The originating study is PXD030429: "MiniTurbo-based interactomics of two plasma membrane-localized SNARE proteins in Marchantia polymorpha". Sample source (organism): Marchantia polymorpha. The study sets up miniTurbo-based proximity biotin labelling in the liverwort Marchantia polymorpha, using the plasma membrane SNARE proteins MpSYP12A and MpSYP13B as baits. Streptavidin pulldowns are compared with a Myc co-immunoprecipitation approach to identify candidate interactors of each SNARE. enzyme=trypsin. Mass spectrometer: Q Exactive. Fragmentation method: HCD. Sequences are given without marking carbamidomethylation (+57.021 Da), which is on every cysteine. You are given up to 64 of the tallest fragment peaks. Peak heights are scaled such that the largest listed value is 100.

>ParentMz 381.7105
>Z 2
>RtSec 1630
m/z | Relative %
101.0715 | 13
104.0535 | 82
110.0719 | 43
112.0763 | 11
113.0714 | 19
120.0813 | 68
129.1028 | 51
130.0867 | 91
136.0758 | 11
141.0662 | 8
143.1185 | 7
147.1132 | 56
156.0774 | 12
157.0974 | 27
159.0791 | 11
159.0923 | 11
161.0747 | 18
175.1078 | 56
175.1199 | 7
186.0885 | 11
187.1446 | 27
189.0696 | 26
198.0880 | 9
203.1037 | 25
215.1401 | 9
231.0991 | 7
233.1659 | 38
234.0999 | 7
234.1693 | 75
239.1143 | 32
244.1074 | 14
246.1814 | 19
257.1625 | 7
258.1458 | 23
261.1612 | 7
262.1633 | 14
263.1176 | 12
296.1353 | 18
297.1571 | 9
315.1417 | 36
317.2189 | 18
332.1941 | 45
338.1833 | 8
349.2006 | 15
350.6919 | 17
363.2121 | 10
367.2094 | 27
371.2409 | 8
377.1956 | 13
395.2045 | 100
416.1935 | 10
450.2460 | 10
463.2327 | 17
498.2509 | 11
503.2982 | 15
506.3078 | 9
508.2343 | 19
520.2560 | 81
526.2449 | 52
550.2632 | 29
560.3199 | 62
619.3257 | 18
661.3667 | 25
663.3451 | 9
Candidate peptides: {"TTGWAVK": "near certain, 99%"}
Formula: C35H55N9O10; Calculated monoisotopic mass: 761.4072 Da; Error: -1.0 ppm; Cleavages seen: 6 of 6; Protein match: Thioredoxin domain-containing protein (AXG93_17s1020, A0A176VHX6); Protein positions: 2-8; Organism: Marchantia polymorpha; Precursor neutral mass: 761.406 Da
Explained peaks:
m/z 129.1028: y1-H2O
m/z 130.0867: y1-NH3
m/z 147.1132: y1
m/z 159.0923: Imm-W
m/z 175.1078: a2
m/z 203.1037: b2
m/z 246.1814: y2
m/z 317.2189: y3
m/z 416.1935: internal TGWA
m/z 503.2982: y4
m/z 560.3199: y5
m/z 661.3667: y6